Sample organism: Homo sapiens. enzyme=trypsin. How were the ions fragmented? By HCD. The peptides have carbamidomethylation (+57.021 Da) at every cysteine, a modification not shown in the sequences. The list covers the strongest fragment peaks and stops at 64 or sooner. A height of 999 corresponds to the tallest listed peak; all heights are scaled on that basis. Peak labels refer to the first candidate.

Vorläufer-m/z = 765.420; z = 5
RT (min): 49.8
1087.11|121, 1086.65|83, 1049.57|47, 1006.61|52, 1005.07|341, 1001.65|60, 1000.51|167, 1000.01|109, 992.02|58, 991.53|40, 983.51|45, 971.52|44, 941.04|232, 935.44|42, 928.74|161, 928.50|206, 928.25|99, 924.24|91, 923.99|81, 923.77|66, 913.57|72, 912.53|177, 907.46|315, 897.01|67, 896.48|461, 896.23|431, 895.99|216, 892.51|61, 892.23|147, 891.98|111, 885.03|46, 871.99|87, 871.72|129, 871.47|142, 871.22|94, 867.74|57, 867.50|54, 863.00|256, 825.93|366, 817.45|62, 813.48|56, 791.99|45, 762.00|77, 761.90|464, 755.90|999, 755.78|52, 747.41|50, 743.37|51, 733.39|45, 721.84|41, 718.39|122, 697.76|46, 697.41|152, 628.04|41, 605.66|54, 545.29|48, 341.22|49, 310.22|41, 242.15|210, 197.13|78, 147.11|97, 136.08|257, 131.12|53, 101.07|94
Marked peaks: 147.11 = y1; 718.39 = y11++; 761.90 = y12++; 825.93 = y13++; 907.46 = y14++; 1000.01 = y16++; 242.15 = b2; 341.22 = b3; 863.00 = b16++; 912.53 = b17++; 941.04 = b18++; 1005.07 = b19++; 697.41 = b12-NH3++; 101.07 = immonium Q; 136.08 = immonium Y; 1000.51 = y16++ 13C
Hits:
  LQVFQALRGLQRGSAVVGQYQSYSEQVRRELQK at M+1 (90%)
Mods: none
Chemical formula: C167H273N53O50
Calculated mass: 3821.0449 Da
Source protein: GDH/6PGL endoplasmic bifunctional protein (H6PD, O95479)
Organism: Homo sapiens